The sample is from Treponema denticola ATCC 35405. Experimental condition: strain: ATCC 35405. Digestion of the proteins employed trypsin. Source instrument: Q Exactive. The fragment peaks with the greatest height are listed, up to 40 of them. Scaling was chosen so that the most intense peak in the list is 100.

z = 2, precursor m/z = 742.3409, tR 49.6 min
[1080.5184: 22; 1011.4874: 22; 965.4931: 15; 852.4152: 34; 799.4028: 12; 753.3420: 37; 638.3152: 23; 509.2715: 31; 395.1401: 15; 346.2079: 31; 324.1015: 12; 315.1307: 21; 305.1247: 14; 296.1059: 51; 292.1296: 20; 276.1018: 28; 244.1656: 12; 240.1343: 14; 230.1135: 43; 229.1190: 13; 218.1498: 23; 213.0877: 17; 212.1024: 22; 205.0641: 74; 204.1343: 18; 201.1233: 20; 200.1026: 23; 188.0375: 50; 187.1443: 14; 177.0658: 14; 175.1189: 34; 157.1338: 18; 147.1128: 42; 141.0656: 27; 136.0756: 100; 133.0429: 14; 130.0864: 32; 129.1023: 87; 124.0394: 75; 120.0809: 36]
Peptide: GM(+15.99)AQDIVDEYGAAK (99%)
Calculated mass: 1482.6661 Da
Mass error: +0.8 ppm
Matched intensity: 60%
Protein match: Malonyl CoA-acyl carrier protein transacylase (TDE_0601, Q73Q43)
Organism: Treponema denticola
Stretches of unproven order: G1-M2, G11-A12
Fragment assignments: immonium Y = 136.0756 | y1-H2O+ = 129.1023 | b2+ = 205.0641 | y1+ = 147.1128 | y7+ = 753.3420 | y8+ = 852.4152 | y1-NH3+ = 130.0864 | y4+ = 346.2079 | y5+ = 509.2715 | b3+ = 276.1018 | b2-CH4SO+ = 141.0656 | y2+ = 218.1498 | y6+ = 638.3152 | internal AQ = 200.1026 | y10+ = 1080.5184 | b3-CH4SO+ = 212.1024 | internal AQD = 315.1307 | internal YGA = 292.1296 | y2-NH3+ = 201.1233 | y9+ = 965.4931 | internal DI = 229.1190